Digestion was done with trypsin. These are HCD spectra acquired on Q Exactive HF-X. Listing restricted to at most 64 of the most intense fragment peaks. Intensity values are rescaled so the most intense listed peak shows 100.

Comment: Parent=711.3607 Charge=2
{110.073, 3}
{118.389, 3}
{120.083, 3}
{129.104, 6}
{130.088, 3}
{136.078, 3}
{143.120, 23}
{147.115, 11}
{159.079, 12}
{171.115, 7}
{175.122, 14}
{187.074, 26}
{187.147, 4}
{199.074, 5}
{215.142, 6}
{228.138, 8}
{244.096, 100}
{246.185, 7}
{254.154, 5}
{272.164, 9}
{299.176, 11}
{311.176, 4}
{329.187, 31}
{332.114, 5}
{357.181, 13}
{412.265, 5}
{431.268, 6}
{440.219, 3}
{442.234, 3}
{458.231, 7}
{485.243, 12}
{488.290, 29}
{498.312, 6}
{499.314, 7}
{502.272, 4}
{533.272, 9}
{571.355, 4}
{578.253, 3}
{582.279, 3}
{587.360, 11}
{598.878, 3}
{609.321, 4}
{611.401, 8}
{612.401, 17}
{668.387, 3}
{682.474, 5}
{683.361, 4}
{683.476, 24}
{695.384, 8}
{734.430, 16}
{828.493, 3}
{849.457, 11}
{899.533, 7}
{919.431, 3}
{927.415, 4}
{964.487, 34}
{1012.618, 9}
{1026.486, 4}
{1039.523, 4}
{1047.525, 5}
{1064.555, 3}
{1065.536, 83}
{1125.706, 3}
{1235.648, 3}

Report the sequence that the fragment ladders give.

For precursor m/z 711.3607 and charge 2+: neutral mass 1420.707 Da.

y-ion ladder, read starting at the C-terminus, from H2O plus a proton (19.018):
y1 147.115: +128.097 = K
y2 246.185: +99.070 = V
y4 431.268: +185.083 = a gap that may be A + N, or G + Q (this step gives no order)
y5 488.290: +57.022 = G
y6 587.360: +99.070 = V
y7 734.430: +147.070 = F
y8 849.457: +115.027 = D
y9 964.487: +115.030 = a gap consistent with D
y10 1065.536: +101.049 = T
y12 1235.648: +170.112 = a gap that may be A + V, or G + L/I (this step gives no order)
Last y ion to MH+: 186.07 = a gap that may be W, or A + D, or E + G (this step gives no order)

The b series goes from the N-terminus, and its starting value is a proton (1.007):
b ion 187.074: +186.067 = a gap that may be W, or A + D, or E + G (this step gives no order)
b ion 244.096: +57.022 = G
b ion 357.181: +113.085 = L/I
b ion 458.231: +101.050 = T

The steps fix {186.067}GLT{115.030}DFVG{185.083}VK, where a mass stands for residues that they leave open. Read L as L or I.

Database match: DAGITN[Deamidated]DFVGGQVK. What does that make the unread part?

DA weighs 186.064, for the gap of 186.067.
N[Deamidated] weighs 115.027, for the gap of 115.030.
GQ weighs 185.080, for the gap of 185.083.
The whole peptide comes to 1420.683 Da, against 1420.707 measured.

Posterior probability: 99%
Labelled peaks:
* 120.083 = imm F
* 129.104 = y1-H2O
* 130.088 = y1-NH3
* 143.120 = int GI-CO
* 147.115 = y1
* 159.079 = a2
* 171.115 = int GI
* 187.074 = b2
* 187.147 = int IT-CO
* 215.142 = int IT
* 228.138 = int QV
* 244.096 = b3
* 246.185 = y2
* 254.154 = int GIT-H2O
* 272.164 = int GIT
* 329.187 = a4
* 332.114 = int TN[Deamidated]D
* 357.181 = b4
* 431.268 = y4
* 440.219 = b5-H2O
* 458.231 = b5
* 488.290 = y5
* 533.272 = y10(2+)
* 587.360 = y6
* 609.321 = y12-H2O(2+)
* 734.430 = y7
* 849.457 = y8
* 964.487 = y9
* 1047.525 = y10-H2O
* 1065.536 = y10
* 1235.648 = y12